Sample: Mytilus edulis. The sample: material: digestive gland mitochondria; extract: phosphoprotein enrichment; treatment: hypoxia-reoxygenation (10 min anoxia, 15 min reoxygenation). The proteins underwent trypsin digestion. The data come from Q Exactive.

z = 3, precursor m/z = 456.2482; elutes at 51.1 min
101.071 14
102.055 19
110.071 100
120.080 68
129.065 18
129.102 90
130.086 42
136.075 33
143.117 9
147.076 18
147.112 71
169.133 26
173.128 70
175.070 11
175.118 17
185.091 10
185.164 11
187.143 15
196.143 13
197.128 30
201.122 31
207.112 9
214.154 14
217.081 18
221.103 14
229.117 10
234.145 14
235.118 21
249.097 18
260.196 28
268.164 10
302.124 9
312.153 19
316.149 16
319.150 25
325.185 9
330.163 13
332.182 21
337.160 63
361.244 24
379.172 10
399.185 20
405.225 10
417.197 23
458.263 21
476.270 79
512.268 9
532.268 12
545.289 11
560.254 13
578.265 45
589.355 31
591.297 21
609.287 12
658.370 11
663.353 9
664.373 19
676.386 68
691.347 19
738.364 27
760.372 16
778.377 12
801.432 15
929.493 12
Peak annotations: imm. Q 101.071; imm. H 110.071; y1-H2O 129.102; y1-NH3 130.086; y1 147.112; LS-CO internal 173.128; PS internal 185.091; LS internal 201.122; DT internal 217.081; ID internal 229.117; HP internal 235.118; y2 260.196; IDT-H2O internal 312.153; SID internal 316.149; b3-H2O 319.150; IDT internal 330.163; b3 337.160; y3 361.244; HPSG internal 379.172; SIDT internal 417.197; y4-H2O 458.263; y4 476.270; b6-H2O 560.254; b6 578.265; y5 589.355; y6-H2O 658.370; a7 663.353; y6 676.386; b7 691.347; b8-H2O 760.372; b8 778.377
Top candidate: AQHPSGLSIDTIK
Confidence: very strong
Modifications: none
Chemical formula: C59H99N17O20
Matched intensity: 64%
Backbone bonds with an ion: 8 of 12
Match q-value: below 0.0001
Precursor neutral mass: 1365.723 Da